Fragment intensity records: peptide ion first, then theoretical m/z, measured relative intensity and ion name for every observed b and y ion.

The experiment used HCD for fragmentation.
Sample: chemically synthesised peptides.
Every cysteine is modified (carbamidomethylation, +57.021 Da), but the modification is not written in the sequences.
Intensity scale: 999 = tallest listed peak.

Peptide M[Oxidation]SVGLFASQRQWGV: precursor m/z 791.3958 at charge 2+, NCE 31
BEGIN PEAKS
• 175.108=24 (y2)
• 235.075=559 (b2)
• 334.143=487 (b3)
• 361.187=41 (y3)
• 391.165=173 (b4)
• 504.249=98 (b5)
• 611.306=33 (b11²⁺)
• 645.347=168 (y5)
• 651.317=31 (b6)
• 674.362=33 (y12²⁺)
• 704.346=77 (b12²⁺)
• 732.856=34 (b13²⁺)
• 773.405=199 (y6)
• 860.437=532 (y7)
• 931.474=668 (y8)
• 1078.543=999 (y9)
• 1093.546=34 (b10)
• 1191.627=156 (y10)
• 1221.604=86 (b11)
• 1248.648=775 (y11)
• 1347.717=164 (y12)
END PEAKS

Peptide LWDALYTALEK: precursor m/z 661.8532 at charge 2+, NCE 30
BEGIN PEAKS
• 147.113=171 (y1)
• 276.155=83 (y2)
• 300.171=762 (b2)
• 389.239=97 (y3)
• 415.198=458 (b3)
• 460.277=125 (y4)
• 486.235=204 (b4)
• 561.324=234 (y5)
• 599.319=69 (b5)
• 605.311=75 (y10²⁺)
• 724.388=468 (y6)
• 762.382=23 (b6)
• 837.472=271 (y7)
• 908.509=328 (y8)
• 1023.536=999 (y9)
• 1209.615=97 (y10)
END PEAKS

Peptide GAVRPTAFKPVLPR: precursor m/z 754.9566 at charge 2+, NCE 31
BEGIN PEAKS
• 129.066=5 (b2)
• 175.119=173 (y1)
• 228.134=74 (b3)
• 272.172=224 (y2)
• 384.235=540 (b4)
• 385.256=46 (y3)
• 464.772=14 (b9²⁺)
• 513.298=117 (b10²⁺)
• 514.816=14 (y9²⁺)
• 562.832=36 (b11²⁺)
• 563.343=183 (y10²⁺)
• 581.377=213 (y5)
• 582.336=14 (b6)
• 619.374=81 (b12²⁺)
• 641.393=61 (y11²⁺)
• 653.373=32 (b7)
• 667.901=13 (b13²⁺)
• 690.927=34 (y12²⁺)
• 709.472=70 (y6)
• 800.441=139 (b8)
• 856.540=103 (y7)
• 927.577=81 (y8)
• 928.536=196 (b9)
• 1025.589=14 (b10)
• 1028.625=49 (y9)
• 1124.657=80 (b11)
• 1125.678=999 (y10)
• 1237.742=243 (b12)
• 1334.794=32 (b13)
END PEAKS

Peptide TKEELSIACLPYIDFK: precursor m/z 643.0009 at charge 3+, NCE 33
BEGIN PEAKS
• 147.113=277 (y1)
• 294.181=235 (y2)
• 391.708=182 (y6²⁺)
• 409.208=93 (y3)
• 522.292=151 (y4)
• 685.356=120 (y5)
• 688.351=174 (b6)
• 782.408=999 (y6)
• 801.435=166 (b7)
• 872.472=197 (b8)
• 895.492=163 (y7)
• 1032.503=151 (b9)
• 1055.523=101 (y8)
END PEAKS

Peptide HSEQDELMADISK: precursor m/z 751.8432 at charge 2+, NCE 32
BEGIN PEAKS
• 147.113=507 (y1)
• 225.098=785 (b2)
• 234.145=999 (y2)
• 347.229=451 (y3)
• 354.141=81 (b3)
• 420.180=68 (b7²⁺)
• 462.256=317 (y4)
• 482.199=85 (b4)
• 485.700=77 (b8²⁺)
• 533.293=328 (y5)
• 597.226=270 (b5)
• 664.333=215 (y6)
• 726.269=429 (b6)
• 777.417=90 (y7)
• 839.353=684 (b7)
• 906.460=147 (y8)
• 970.393=275 (b8)
• 1021.487=189 (y9)
• 1041.431=140 (b9)
• 1149.546=176 (y10)
• 1156.458=641 (b10)
• 1269.542=198 (b11)
• 1278.588=281 (y11)
• 1356.574=77 (b12)
• 1365.620=445 (y12)
END PEAKS